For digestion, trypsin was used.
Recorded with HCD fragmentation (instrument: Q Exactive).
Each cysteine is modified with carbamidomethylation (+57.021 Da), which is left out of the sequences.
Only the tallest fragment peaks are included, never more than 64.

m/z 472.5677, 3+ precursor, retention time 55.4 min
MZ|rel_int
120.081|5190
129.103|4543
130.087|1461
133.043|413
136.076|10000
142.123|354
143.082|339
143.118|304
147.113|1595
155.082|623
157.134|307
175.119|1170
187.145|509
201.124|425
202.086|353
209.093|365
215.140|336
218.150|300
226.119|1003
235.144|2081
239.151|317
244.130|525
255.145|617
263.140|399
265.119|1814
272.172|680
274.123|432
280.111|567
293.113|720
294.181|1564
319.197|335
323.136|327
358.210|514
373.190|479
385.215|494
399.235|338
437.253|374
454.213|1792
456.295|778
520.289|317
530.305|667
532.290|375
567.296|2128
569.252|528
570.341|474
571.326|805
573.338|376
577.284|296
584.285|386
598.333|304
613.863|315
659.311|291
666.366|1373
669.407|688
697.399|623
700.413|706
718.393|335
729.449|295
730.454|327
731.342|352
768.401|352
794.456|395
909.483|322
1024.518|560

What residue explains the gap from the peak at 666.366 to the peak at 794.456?
The separation is 128.090, consistent with lysine (K) at residue mass 128.095.

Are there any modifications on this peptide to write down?
No modification to report.

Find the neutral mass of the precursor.
By the relation M = (m/z − 1.00728) × 3, M is 1414.681 Da.

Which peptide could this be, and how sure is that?
* VYEDDKVLCFK: confident, 99%

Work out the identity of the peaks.
- Imm-Y, 136.076
- Imm-F, 120.081
- y1-18, 129.103
- y4, 567.296
- a2, 235.144
- internal YE-28, 265.119
- y3, 454.213
- y1, 147.113
- y2, 294.181
- y1-17, 130.087
- y5, 666.366
- internal YE, 293.113
- y8, 1024.518
- internal DK, 244.130
- internal VLC, 373.190
- internal LC, 274.123
- Imm-C(cam), 133.043
- b2, 263.140
- y6, 794.456
- y7, 909.483
- y9^2, 577.284

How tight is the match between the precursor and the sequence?
Taking 472.5674 as the calculated m/z, the error equals +0.7 ppm.

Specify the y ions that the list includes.
y1, y2, y3, y4, y5, y6, y7, y8 and y9.

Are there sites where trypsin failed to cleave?
Yes: after K6 (1 in all).

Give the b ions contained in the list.
b2.